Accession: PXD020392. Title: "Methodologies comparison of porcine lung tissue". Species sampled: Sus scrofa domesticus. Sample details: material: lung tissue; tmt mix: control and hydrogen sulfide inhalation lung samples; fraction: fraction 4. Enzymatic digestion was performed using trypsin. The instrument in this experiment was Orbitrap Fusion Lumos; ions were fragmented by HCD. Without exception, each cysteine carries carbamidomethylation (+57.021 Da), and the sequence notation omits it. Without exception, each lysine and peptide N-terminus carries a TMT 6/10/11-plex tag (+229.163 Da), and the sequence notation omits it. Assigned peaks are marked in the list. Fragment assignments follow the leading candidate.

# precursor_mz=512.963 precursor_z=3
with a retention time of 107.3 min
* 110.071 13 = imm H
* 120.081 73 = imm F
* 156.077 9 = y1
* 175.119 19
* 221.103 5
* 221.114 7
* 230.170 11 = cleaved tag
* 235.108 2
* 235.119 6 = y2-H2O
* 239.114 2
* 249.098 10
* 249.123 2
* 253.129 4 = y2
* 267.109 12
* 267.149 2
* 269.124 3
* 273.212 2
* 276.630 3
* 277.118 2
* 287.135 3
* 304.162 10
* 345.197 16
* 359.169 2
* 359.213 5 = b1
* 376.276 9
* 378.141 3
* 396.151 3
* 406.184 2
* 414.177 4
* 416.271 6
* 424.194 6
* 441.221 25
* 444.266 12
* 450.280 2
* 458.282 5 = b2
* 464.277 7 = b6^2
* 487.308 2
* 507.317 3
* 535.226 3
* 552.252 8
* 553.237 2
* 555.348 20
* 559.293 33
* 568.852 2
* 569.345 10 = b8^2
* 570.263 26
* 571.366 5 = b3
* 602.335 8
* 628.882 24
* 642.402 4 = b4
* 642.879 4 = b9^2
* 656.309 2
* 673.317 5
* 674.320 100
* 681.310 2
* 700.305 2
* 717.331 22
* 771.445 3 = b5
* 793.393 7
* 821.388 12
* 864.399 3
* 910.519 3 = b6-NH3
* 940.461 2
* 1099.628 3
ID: EVLAERPLFPH
Estimated confidence: confident
Next best: n/a
Modified residues: only the fixed ones
Chemical formula: C69[13C]4H114N17[15N]O18
Explained intensity: 25%
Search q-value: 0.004
Neutral mass: 1535.867 Da
Peptide ends: one end was not made by the enzyme
Order taken from the database: P7-L8